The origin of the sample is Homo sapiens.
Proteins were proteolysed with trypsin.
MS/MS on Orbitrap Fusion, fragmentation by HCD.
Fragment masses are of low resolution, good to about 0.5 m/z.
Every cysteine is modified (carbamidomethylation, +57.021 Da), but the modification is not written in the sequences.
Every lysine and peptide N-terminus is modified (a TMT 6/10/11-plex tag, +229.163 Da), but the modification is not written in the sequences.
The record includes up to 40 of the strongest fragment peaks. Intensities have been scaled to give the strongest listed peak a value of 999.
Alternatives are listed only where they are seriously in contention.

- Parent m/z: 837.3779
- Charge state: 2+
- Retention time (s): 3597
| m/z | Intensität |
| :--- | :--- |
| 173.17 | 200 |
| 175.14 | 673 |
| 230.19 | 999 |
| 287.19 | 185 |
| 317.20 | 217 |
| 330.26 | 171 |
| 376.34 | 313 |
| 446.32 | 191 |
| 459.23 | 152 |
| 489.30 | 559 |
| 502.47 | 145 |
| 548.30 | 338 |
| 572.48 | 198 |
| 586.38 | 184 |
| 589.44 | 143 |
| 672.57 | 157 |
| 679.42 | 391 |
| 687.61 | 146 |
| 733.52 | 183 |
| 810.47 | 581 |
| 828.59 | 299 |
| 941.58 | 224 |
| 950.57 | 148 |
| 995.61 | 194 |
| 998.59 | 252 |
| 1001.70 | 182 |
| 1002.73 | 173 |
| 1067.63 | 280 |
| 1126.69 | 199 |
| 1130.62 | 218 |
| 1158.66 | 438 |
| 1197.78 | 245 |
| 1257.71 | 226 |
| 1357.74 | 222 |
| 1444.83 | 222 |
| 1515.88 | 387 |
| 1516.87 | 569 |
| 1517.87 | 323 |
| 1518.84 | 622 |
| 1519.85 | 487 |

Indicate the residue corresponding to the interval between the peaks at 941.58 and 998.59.
It works out to 57.01, which fits glycine (G) (residue mass 57.02).

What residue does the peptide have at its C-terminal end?
The residue is arginine (R).

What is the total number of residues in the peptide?
It has 12 residues.

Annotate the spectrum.
175.14 = y(1)+ +R; 733.52 = y(6)+; 995.61 = y(8)+ +MM; 1126.69 = y(9)+ +M; 1197.78 = y(10)+ +A; 1357.74 = y(11)+ +C; 317.20 = b(1)+ +S; 548.30 = b(3)+ +CA; 810.47 = b(5)+ +MM; 941.58 = b(6)+ +M; 998.59 = b(7)+ +G; 1158.66 = b(8)+ +C; 1257.71 = b(9)+ +V; 1130.62 = a(8)+; 679.42 = b(4)+ or y(11)++; 828.59 = parent-H2O++

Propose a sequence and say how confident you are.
{"SCAMMMGCVIER": 0.99}